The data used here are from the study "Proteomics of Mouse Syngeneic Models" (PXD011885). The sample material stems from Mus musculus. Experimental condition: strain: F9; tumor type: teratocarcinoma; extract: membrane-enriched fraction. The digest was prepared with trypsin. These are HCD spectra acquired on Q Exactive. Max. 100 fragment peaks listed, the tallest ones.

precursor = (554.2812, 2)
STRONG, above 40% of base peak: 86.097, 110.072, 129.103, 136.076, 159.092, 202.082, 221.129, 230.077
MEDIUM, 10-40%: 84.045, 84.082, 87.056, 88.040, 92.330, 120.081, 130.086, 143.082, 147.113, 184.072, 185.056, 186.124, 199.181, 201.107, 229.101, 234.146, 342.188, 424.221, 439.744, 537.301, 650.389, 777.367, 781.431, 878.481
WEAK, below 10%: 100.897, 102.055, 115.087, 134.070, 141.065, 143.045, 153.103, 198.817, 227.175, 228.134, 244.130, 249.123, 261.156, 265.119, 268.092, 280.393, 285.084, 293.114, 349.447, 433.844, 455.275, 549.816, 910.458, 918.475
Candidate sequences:
  NDPMLLYNK 99%
Elemental formula: C49H78N12O15S; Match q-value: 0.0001; Organism: Mus musculus; Neutral mass: 1106.548 Da; Residues the ladder does not order: N1-D2
Peak labels: 147.113: y1, 261.156: y2, 424.221: y3, 537.301: y4, 650.389: y5, 781.431: y6, 878.481: y7, 439.744: y7^2, 230.077: b2, 129.103: y1-H2O, 130.086: y1-NH3, 244.130: y2-NH3, 87.056: a1, 202.082: a2, 199.181: internal LL-CO, 201.107: internal PM-CO, 227.175: internal LL, 229.101: internal PM, 342.188: internal PML, 84.082: immonium K-NH3, 86.097: immonium L/I, 88.040: immonium D, 136.076: immonium Y